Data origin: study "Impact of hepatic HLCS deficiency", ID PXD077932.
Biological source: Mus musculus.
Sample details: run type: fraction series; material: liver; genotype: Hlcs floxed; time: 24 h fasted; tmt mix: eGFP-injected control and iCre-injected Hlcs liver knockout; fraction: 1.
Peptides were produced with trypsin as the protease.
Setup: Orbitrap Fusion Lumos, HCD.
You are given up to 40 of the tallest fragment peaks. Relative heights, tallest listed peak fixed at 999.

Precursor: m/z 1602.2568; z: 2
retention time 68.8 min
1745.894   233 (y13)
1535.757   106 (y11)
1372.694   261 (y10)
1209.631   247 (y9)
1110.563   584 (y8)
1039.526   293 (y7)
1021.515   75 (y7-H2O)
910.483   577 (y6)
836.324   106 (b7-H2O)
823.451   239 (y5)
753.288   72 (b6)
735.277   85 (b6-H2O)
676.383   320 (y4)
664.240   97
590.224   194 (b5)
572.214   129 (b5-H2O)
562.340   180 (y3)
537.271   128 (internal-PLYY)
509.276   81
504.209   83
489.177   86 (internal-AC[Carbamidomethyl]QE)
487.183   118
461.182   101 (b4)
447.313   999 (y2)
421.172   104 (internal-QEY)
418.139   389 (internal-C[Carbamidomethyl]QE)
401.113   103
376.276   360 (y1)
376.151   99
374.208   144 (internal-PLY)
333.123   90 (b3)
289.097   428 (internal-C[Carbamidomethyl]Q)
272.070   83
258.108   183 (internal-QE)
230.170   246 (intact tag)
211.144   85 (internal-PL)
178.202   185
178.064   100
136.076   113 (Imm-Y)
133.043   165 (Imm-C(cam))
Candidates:
1) TAC[Carbamidomethyl]QEYTVTEFQPLYYVAESFNDAK[TMT6plex] [0.99]
Backbone bonds with an ion: 16 of 24
Protein: Phenylalanine-4-hydroxylase (Pah, P16331)
Position in protein: 372-396
Measured neutral mass: 3202.499 Da
Residues the ladder does not order: T1-C3, T7-Q12, P13-L14